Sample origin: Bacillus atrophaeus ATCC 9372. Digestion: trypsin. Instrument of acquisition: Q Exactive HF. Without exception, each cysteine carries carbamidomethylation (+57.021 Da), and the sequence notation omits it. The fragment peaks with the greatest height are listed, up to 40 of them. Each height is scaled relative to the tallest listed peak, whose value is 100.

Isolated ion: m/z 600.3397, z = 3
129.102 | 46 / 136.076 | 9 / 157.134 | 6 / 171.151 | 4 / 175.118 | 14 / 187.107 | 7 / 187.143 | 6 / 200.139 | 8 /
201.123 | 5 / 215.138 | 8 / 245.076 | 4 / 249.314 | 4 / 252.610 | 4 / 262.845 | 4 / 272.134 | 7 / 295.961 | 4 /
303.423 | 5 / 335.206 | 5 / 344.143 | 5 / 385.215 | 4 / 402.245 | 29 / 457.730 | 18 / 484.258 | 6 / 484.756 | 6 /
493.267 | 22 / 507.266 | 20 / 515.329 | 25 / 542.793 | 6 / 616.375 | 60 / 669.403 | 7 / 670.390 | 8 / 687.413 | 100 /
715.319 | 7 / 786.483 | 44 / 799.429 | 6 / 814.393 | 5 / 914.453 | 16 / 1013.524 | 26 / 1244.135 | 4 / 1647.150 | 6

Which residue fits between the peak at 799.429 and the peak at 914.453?
The separation is 115.024, consistent with aspartate (D) at residue mass 115.027.

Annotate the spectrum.
175.118 y1 +R
402.245 y3 +LN
515.329 y4 +I
616.375 y5 +T
687.413 y6 +A
786.483 y7 +V
200.139 b2 +AK
670.390 b6
799.429 b7 +E
914.453 b8 +D
457.730 b8²⁺
1013.524 b9 +V
507.266 b9²⁺
272.134 y2-NH3
385.215 y3-NH3
669.403 y6-H2O
335.206 y6-H2O²⁺
187.143 int TI-CO
215.138 int TI
245.076 int ED
344.143 int EDV

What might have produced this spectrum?
* AKNKDIEDVVATILNR [high]

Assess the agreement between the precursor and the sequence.
A theoretical m/z of 600.3389 puts the error at +1.3 ppm.